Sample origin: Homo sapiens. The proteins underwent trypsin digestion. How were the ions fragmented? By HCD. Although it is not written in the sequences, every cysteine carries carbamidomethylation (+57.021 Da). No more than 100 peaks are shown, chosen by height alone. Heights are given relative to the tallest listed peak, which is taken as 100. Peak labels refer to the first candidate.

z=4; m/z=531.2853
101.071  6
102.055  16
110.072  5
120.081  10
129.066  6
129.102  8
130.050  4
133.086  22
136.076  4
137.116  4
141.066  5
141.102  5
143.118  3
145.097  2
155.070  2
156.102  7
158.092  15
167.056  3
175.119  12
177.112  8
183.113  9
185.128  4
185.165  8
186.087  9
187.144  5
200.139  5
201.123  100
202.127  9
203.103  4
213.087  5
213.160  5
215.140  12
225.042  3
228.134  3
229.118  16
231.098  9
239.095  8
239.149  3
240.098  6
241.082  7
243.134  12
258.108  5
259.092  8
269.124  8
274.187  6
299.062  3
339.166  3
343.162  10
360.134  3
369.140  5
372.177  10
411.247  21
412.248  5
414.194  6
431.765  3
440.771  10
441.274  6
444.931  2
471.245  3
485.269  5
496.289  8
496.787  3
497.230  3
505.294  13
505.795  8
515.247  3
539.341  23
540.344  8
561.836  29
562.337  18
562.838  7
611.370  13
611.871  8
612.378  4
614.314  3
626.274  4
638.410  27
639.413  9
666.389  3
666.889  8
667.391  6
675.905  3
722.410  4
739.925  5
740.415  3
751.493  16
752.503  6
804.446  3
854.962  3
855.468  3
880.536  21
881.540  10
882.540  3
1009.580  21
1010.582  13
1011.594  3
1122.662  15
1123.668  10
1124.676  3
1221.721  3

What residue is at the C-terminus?
Arginine (R)

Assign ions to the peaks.
m/z 175.119: y1 +R
m/z 274.187: y2 +V
m/z 411.247: y3 +H
m/z 539.341: y4 +K
m/z 638.410: y5 +V
m/z 751.493: y6 +I
m/z 880.536: y7 +E
m/z 440.771: y7^2
m/z 1009.580: y8 +E
m/z 505.294: y8^2
m/z 1122.662: y9 +L
m/z 561.836: y9^2
m/z 1221.721: y10 +V
m/z 611.370: y10^2
m/z 739.925: y12^2 +EQ
m/z 804.446: y13^2 +E
m/z 854.962: y14^2 +T
m/z 229.118: b2 +DI
m/z 343.162: b3 +N
m/z 414.194: b4 +A
m/z 515.247: b5 +T
m/z 158.092: y1-NH3
m/z 431.765: y7-H2O^2
m/z 496.289: y8-H2O^2
m/z 666.389: y11-H2O^2
m/z 666.889: y11-NH3^2
m/z 626.274: b6-H2O
m/z 201.123: a2
m/z 185.165: internal-VL-CO
m/z 186.087: internal-NA
m/z 200.139: internal-IN-CO
m/z 203.103: internal-TE-CO
m/z 213.087: internal-TE-H2O
m/z 213.160: internal-VL
m/z 215.140: internal-LE-CO
m/z 228.134: internal-IN
m/z 231.098: internal-TE
m/z 240.098: internal-EQ-H2O
m/z 241.082: internal-EE-H2O
m/z 243.134: internal-LE
m/z 258.108: internal-EQ
m/z 259.092: internal-EE
m/z 372.177: internal-LEE
m/z 471.245: internal-VLEE
m/z 101.071: imm(Q)
m/z 102.055: imm(E)
m/z 110.072: imm(H)
m/z 202.127: a2 M+1
m/z 412.248: y3 M+1
m/z 441.274: y7^2 M+1
m/z 496.787: y8-H2O^2 M+1
m/z 505.795: y8^2 M+1
m/z 540.344: y4 M+1
m/z 562.337: y9^2 M+1
m/z 562.838: y9^2 M+2
m/z 611.871: y10^2 M+1
m/z 612.378: y10^2 M+2
m/z 639.413: y5 M+1
m/z 667.391: y11-NH3^2 M+1
m/z 752.503: y6 M+1
m/z 855.468: y14^2 M+1
m/z 881.540: y7 M+1
m/z 882.540: y7 M+2
m/z 1010.582: y8 M+1
m/z 1123.668: y9 M+1
m/z 1124.676: y9 M+2

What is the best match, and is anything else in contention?
DINATEEQVLEEIVKHVR, probability 0.99